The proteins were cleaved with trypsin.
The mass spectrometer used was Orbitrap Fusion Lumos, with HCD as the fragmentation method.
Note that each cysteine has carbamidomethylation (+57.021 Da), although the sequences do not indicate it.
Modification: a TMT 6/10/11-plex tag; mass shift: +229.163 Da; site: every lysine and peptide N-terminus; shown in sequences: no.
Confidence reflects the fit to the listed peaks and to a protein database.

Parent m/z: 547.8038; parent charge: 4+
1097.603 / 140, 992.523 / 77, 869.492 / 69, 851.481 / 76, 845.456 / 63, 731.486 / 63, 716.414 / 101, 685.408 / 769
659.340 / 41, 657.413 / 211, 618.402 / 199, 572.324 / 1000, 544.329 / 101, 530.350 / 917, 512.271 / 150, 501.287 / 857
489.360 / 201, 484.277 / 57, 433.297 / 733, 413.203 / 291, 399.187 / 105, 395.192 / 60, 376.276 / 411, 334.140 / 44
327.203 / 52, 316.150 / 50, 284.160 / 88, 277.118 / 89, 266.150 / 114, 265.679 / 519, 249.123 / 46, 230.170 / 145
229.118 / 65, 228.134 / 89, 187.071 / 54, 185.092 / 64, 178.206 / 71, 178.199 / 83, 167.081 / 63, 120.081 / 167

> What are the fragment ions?
376.28 (y1); 433.30 (y2); 530.35 (y3); 265.68 (y3^2+); 716.41 (y5); 845.46 (y6); 992.52 (y7); 501.29 (b3); 572.32 (b4); 685.41 (b5); 869.49 (b7); 1097.60 (b9); 851.48 (b7-18); 544.33 (a4); 657.41 (a5); 167.08 (PS-18 internal); 185.09 (PS internal); 187.07 (DA internal); 229.12 (VE internal); 249.12 (FE-28 internal); 266.15 (PSV-18 internal); 277.12 (FE internal); 284.16 (PSV internal); 316.15 (SVE internal); 334.14 (FEG internal); 413.20 (PSVE internal); 512.27 (PSVEV internal); 659.34 (PSVEVF internal); 120.08 (imm F); 230.17 (intact tag)

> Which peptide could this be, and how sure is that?
VGDAIPSVEVFEGEPGK
Posterior probability: 99%
Competing matches: none close

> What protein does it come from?
Peroxiredoxin-5, mitochondrial (Prdx5, P99029), residues 54 to 70.